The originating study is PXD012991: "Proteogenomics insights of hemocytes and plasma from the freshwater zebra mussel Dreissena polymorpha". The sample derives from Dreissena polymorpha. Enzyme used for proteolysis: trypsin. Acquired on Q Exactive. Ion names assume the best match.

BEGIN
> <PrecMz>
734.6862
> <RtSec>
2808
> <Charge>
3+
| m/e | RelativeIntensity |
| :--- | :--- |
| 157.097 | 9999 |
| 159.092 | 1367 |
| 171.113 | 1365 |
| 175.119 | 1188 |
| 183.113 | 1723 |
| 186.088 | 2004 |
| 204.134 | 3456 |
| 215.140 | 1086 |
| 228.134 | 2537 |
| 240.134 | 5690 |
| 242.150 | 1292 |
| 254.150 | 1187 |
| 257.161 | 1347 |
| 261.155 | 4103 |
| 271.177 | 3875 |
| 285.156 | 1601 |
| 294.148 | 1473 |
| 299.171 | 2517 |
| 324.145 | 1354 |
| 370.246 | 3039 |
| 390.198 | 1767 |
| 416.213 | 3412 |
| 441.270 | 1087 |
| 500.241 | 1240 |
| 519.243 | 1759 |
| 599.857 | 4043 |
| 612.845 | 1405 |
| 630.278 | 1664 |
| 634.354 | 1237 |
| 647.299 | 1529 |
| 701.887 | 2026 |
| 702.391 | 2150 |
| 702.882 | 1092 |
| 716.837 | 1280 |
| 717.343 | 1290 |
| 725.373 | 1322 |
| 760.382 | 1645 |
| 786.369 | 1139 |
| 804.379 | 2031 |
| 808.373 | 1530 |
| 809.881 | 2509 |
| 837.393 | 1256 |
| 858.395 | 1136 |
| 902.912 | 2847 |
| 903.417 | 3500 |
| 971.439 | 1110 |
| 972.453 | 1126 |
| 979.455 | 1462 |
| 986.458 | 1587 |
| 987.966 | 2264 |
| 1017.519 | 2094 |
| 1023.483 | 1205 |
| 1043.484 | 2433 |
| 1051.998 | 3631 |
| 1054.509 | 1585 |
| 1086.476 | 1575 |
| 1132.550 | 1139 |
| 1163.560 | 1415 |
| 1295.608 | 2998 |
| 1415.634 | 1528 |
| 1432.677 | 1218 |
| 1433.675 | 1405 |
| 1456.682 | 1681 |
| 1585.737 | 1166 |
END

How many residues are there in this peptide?
19 residues in total.

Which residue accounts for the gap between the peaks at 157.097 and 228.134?
gap=71.037; residue=alanine (A); residue mass=71.037

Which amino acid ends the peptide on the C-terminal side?
N = asparagine.

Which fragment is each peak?
y2	261.16
y3	390.20
y4	519.24
y5	647.30
y6	760.38
y8	1017.52
y9	1132.55
y10	1295.61
y11	1432.68
y11(2+)	716.84
y12(2+)	809.88
y14(2+)	902.91
y16(2+)	987.97
y17(2+)	1023.48
y18(2+)	1052.00
b2	157.10
b3	228.13
b4	285.16
b17(2+)	971.44
y5-NH3	630.28
y11-NH3	1415.63
y16-NH3(2+)	979.46
y18-NH3(2+)	1043.48
a4	257.16
internal GL	171.11
internal GAG	186.09
internal LQ	242.15
internal GAGL	299.17
internal WH	324.15
immonium W	159.09
y11(2+)+i	717.34
y14(2+)+i	903.42
y11+i	1433.68

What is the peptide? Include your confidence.
- VGAGLGEWHYDKELQEEKN (99%)

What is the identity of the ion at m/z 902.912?
The ion observed at m/z 902.912 is y14(2+). It represents the last 14 residues (GEWHYDKELQEEKN), charge 2+.

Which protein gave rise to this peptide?
Ferritin (DPMN_005114, A0A9D4RTK9), residues 156 to 174.

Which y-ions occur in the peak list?
y2, y3, y4, y5, y6, y8, y9, y10, y11, y12, y14, y16, y17 and y18.

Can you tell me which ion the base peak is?
Peak m/z 157.097 -> b2: the first 2 residues (VG), charge 1+.